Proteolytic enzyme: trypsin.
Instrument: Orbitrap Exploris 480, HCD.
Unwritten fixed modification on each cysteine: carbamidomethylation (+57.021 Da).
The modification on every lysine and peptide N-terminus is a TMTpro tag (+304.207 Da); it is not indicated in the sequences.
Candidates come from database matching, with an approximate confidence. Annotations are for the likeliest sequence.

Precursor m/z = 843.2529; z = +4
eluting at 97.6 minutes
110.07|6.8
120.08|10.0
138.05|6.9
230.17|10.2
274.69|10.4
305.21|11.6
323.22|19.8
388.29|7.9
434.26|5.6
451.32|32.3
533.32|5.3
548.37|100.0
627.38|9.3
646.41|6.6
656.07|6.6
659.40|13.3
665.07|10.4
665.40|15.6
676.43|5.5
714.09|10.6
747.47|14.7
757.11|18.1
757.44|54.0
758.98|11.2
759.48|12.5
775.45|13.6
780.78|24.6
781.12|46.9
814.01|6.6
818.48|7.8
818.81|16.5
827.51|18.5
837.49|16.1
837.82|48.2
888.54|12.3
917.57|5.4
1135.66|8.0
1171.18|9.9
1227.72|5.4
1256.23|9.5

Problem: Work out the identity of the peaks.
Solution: 451.32 y1 +K | 548.37 y2 +P | 274.69 y2++ | 676.43 y3 +Q | 747.47 y4 +A | 917.57 y6 +GI | 434.26 b1 +E | 533.32 b2 +V | 646.41 b3 +I | 775.45 b4 +E | 888.54 b5 +L | 758.98 b8++ +PVK | 827.51 b9++ +H | 627.38 b11+++ +PE | 665.07 b12+++ +L | 714.09 b13+++ +F | 757.11 b14+++ +E | 780.78 b15+++ +A | 818.48 b16+++ +L | 837.49 b17+++ +G | 659.40 y3-NH3 | 757.44 b4-H2O | 110.07 immonium H | 120.08 immonium F | 305.21 intact tag | 665.40 b12+++ iso1 | 759.48 b8++ iso1 | 781.12 b15+++ iso1 | 818.81 b16+++ iso1

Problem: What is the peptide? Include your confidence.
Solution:
1. EVIELPVKHPELFEALGIAQPK	99%

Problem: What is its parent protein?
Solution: 26S proteasome regulatory subunit 8 (PSMC5, P62195), residues 163 to 184.

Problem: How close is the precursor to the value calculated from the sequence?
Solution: theoretical_mz=843.2546; error=-2.0 ppm.

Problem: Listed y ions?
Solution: y1, y2, y3, y4 and y6.

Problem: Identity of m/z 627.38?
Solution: The m/z 627.38 peak is b11+++, meaning the first 11 residues (EVIELPVKHPE), charge 3+.